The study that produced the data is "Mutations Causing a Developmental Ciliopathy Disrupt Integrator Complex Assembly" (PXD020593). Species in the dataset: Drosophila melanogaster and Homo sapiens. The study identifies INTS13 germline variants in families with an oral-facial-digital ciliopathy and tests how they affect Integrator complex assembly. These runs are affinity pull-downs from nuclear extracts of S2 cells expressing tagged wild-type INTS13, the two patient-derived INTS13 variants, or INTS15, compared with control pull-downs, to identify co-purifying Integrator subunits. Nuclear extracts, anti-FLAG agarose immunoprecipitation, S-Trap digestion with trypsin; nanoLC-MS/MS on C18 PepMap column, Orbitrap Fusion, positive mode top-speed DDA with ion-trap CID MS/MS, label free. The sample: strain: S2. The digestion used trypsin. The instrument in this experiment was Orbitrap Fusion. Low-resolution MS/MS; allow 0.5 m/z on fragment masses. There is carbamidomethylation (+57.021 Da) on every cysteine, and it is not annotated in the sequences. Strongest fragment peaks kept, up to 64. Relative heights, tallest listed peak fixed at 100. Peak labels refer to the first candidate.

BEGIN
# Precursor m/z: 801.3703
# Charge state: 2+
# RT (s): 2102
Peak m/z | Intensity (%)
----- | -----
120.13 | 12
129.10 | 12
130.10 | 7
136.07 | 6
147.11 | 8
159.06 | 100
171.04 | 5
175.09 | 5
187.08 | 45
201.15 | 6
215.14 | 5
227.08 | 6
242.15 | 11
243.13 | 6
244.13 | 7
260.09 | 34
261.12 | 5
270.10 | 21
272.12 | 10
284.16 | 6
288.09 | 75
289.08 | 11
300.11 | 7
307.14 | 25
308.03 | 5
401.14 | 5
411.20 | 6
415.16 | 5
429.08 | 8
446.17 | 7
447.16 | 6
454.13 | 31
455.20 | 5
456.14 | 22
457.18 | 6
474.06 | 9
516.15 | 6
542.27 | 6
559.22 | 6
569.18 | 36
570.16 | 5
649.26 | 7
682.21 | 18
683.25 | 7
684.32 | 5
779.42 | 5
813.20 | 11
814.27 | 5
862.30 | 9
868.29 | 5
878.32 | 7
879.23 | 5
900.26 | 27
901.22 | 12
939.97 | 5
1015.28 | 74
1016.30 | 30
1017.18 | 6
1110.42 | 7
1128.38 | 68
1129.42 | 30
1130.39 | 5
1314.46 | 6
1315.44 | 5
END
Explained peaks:
- 147.11: y1
- 307.14: y2
- 454.13: y3
- 569.18: y4
- 682.21: y5
- 813.20: y6
- 900.26: y7
- 1015.28: y8
- 1128.38: y9
- 1314.46: y10
- 187.08: b2
- 288.09: b3
- 474.06: b4
- 129.10: y1-H2O
- 1110.42: y9-H2O
- 270.10: b3-H2O
- 456.14: b4-H2O
- 260.09: a3
- 446.17: a4
- 559.22: a5
- 120.13: imm(F)
- 455.20: y3 isotope
- 457.18: b4-H2O isotope
- 683.25: y5 isotope
- 814.27: y6 isotope
- 901.22: y7 isotope
- 1016.30: y8 isotope
- 1129.42: y9 isotope
- 1315.44: y10 isotope
Putative peptide: SVTWLDSMLDFCK
Estimated probability: 99%
Modifications: only the fixed ones
Elemental formula: C71H108N16O22S2
Precursor mass error: -0.3 ppm
Intensity explained: 67%
Bonds covered: 11 of 12
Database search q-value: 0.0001